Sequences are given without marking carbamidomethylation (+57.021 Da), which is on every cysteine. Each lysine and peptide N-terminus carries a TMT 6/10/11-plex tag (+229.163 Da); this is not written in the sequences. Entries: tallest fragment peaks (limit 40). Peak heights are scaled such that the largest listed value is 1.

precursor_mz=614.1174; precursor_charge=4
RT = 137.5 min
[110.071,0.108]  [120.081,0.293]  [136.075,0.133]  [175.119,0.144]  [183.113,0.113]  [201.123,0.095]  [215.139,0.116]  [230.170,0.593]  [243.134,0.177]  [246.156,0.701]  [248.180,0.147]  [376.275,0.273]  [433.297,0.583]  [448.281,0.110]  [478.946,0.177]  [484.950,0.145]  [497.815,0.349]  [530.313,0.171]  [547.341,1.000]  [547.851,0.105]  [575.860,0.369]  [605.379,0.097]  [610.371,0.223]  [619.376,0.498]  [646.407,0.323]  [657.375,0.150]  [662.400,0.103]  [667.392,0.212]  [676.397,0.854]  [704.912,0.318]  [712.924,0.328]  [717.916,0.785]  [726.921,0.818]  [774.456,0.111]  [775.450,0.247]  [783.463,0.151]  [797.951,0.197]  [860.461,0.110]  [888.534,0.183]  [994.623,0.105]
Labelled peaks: 376.275 y1 | 433.297 y2 | 547.341 y3 | 646.407 y4 | 775.450 y5 | 888.534 y6 | 448.281 b6(2+) | 994.623 b7 | 497.815 b7(2+) | 575.860 b9(2+) | 619.376 b10(2+) | 676.397 b11(2+) | 726.921 b12(2+) | 783.463 b13(2+) | 530.313 y3-17 | 610.371 b10-18(2+) | 667.392 b11-18(2+) | 717.916 b12-18(2+) | 774.456 b13-18(2+) | 215.139 int TI | 243.134 int IE | 230.170 whole tag
Candidate peptides:
- DRLPLAVVGSNTIIEVNGK (99%)
Calculated monoisotopic mass: 2452.4419 Da
Intensity explained: 70%
Backbone bonds with an ion: 12 of 18
Protein match: Septin-7 (Septin7, O55131)
Species: Mus musculus
Measured neutral mass: 2452.440 Da
Order not shown by the fragments: D1-A6, V8-G9

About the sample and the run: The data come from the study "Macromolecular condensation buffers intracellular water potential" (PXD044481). The sample derives from Mus musculus. Peptides were generated by digestion with trypsin. Precursors were fragmented using HCD; instrument: Q Exactive.